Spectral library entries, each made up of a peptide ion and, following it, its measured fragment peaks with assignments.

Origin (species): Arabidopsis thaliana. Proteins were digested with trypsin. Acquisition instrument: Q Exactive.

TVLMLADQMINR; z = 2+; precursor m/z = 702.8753
143.12   2.6;
147.11   7.1;
155.08   15.8;
156.73   1.9;
159.09   7.3;
169.13   7.7;
173.13   36.6 (a2);
175.12   11.8 (y1);
183.11   5.8 (b2-H2O);
185.13   2.5 (int LA);
185.16   3.4 (int VL-CO);
199.18   6.3;
201.12   47.8 (b2);
213.16   3.7 (int VL);
215.14   6.5;
217.14   13.9 (int LM-CO);
227.17   2.7;
228.13   3.0 (int IN);
229.12   8.0;
233.17   2.3;
240.13   2.7;
240.46   2.4;
245.13   14.1 (int LM);
252.10   2.6;
257.16   3.1;
258.14   7.1;
261.16   4.3;
270.11   4.3;
274.15   3.3;
275.10   2.8;
275.17   6.3;
289.16   6.5 (y2);
296.20   4.5 (b3-H2O);
298.12   3.6;
302.10   3.9;
302.15   13.7;
314.21   31.4 (b3);
315.14   4.1;
332.16   3.1;
358.22   3.8 (int LML);
382.73   3.3;
385.19   5.4;
389.18   3.9;
402.24   6.1 (y3);
403.20   5.4;
417.25   3.9;
427.24   3.9 (b4-H2O);
445.25   8.0 (b4);
457.53   2.9;
461.25   24.1;
486.24   3.2;
533.29   8.7 (y4);
560.32   13.8;
579.82   12.5;
588.82   100.0;
599.31   5.3;
617.33   6.7;
644.32   7.1 (y5-NH3);
646.34   4.1;
661.35   27.0 (y5);
673.41   7.7;
716.40   12.3;
774.45   12.0;
776.37   29.4 (y6);
803.42   5.8;
847.41   67.6 (y7);
875.50   26.0;
878.51   6.5;
900.44   4.5;
943.48   4.7;
960.49   55.7 (y8);
1022.56   18.2;
1062.61   6.2;
1079.59   31.4;
1091.53   49.6 (y9);
1176.64   20.3;
1204.61   38.7 (y10)
Match probability: 90%

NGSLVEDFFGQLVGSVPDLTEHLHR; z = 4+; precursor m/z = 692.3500
143.12   2.4;
147.11   1.9;
155.07   2.8;
157.12   8.8;
159.10   5.0;
172.07   3.4 (b2);
173.13   2.7 (int SL-CO);
175.12   11.4 (y1);
183.11   1.4 (int SL-H2O);
185.13   2.5;
185.16   11.3 (int LV-CO);
186.09   7.4 (int GQ);
197.13   2.1 (int VP);
199.18   1.7;
201.12   4.0 (int SL);
205.10   3.4 (int FG);
205.55   1.2;
213.09   7.2 (int PD);
213.16   10.7 (int LV);
214.16   1.7;
215.14   2.2 (int LT);
216.10   2.0;
217.08   2.6 (int ED-CO);
221.13   2.9;
226.12   8.1 (int VGS-H2O);
229.12   2.4 (int VE);
233.16   1.9;
235.11   3.4;
240.13   2.1;
241.09   7.2 (b3-H2O);
243.13   2.5;
244.13   5.3 (int VGS);
245.08   2.4 (int ED);
249.14   3.3;
259.10   3.8 (b3);
267.15   1.6;
284.19   7.7;
288.20   3.6;
297.19   5.0;
299.17   4.3 (int GQL);
312.18   3.7 (y2);
313.18   2.3;
315.20   2.6;
325.19   5.7;
326.17   2.9 (int PDL);
329.03   1.6;
333.15   4.7 (int FGQ);
354.17   7.4 (b4-H2O);
372.19   5.3 (b4);
376.26   7.8;
397.28   1.9;
416.22   2.0;
425.26   5.2 (y3);
442.23   2.0;
453.25   7.7 (y7^2);
471.25   3.7 (b5);
510.76   4.4 (y8^2);
550.28   9.5 (y9-H2O^2);
559.29   100.0 (y9^2);
562.32   7.0 (y4);
580.34   3.3;
600.29   3.2 (b6);
608.82   7.4 (y10^2);
652.33   2.6 (y11^2);
652.84   3.3;
671.84   3.4 (y12-H2O^2);
674.41   5.2;
680.85   54.9 (y12^2);
690.36   3.6;
705.35   6.1;
706.37   1.2;
715.32   4.4 (b7);
730.38   38.2 (y13^2);
792.40   12.2 (y6);
844.38   7.0 (b8-H2O);
852.42   8.0;
858.54   11.0;
862.39   10.1 (b8);
879.47   4.5 (y16^2);
898.46   2.9;
905.48   8.5 (y7);
915.46   2.6;
923.44   4.2;
959.53   6.4;
973.42   6.8;
986.59   12.9;
992.44   2.6 (b9-NH3);
1009.46   2.8 (b9);
1020.51   7.2 (y8);
1117.57   85.6 (y9);
1170.71   7.5;
1177.53   3.3 (b11-NH3);
1194.53   11.9 (b11);
1290.60   3.6 (b12-NH3);
1308.64   2.7;
1360.68   5.6 (y12)
Match probability: 99%

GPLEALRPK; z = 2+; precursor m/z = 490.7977
145.02   5.4;
145.10   17.5;
147.11   17.3 (y1);
149.20   5.2;
155.08   54.7 (b2);
157.06   23.5;
157.10   6.2;
159.11   22.8;
173.09   10.6;
175.07   17.3;
175.12   20.7;
183.15   15.0;
187.11   13.2;
203.07   16.0;
215.14   6.2;
240.17   9.4 (a3);
244.17   9.5 (y2);
251.10   41.9;
260.09   14.4;
268.16   20.8 (b3);
274.19   23.8;
278.11   7.7;
279.10   12.3;
295.14   7.2;
313.15   12.6;
400.27   10.3 (y3);
440.24   9.3;
446.10   8.1;
462.29   14.1 (y8^2);
481.79   8.7 (precursor-H2O^2);
513.35   28.5 (y4);
522.25   12.6;
529.34   14.3;
584.39   69.7 (y5);
623.34   29.9;
630.36   13.5;
643.38   14.9;
696.40   24.3 (y6-NH3);
701.39   27.5;
713.43   100.0 (y6);
722.41   10.8;
779.42   34.8;
795.47   34.6;
806.45   33.8;
826.51   54.8 (y7)
Match probability: 99%